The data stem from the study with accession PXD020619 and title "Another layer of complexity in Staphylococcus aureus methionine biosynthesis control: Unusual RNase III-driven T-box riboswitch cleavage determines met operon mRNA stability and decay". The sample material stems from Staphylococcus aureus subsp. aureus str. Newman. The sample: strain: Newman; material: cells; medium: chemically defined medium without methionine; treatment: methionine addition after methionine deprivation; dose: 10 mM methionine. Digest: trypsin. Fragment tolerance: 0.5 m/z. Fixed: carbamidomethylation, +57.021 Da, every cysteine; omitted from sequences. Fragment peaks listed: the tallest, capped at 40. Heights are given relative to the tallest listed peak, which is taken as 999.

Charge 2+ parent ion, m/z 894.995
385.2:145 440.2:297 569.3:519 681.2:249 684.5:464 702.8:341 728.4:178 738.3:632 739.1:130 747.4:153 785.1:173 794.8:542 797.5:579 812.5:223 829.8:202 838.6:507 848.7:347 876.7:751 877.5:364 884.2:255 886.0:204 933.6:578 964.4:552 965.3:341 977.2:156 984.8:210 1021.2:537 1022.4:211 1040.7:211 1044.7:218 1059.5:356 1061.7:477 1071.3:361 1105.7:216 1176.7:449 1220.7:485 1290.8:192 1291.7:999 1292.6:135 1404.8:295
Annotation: y4 = 440.2 | y5 +E = 569.3 | y6 +D = 684.5 | y7 +L = 797.5 | y8 +K[Label:13C(6)15N(2)] = 933.6 | y9 +Q = 1061.7 | y10 +D = 1176.7 | y11 +D = 1291.7 | y12 +L = 1404.8 | y12++ = 702.8 | y13++ +A = 738.3 | b4 = 385.2 | b7 +LDD = 728.4 | b10 +QK[Label:13C(6)15N(2)]L = 1105.7 | b11 +D = 1220.7 | y9-NH3 = 1044.7 | y15++ or b8-H2O = 838.6 | parent-H2O++ = 886.0 | y11 13C = 1292.6
Assignment: ISLALDDQK[Label:13C(6)15N(2)]LDEAAIR[Label:13C(6)15N(4)] 99%
Chemical formula: C64[13C]12H131N15[15N]6O27
Monoisotopic mass: 1787.9748 Da
Bonds covered: 10 of 15
Residues the ladder does not order: I1-L3, A13-R16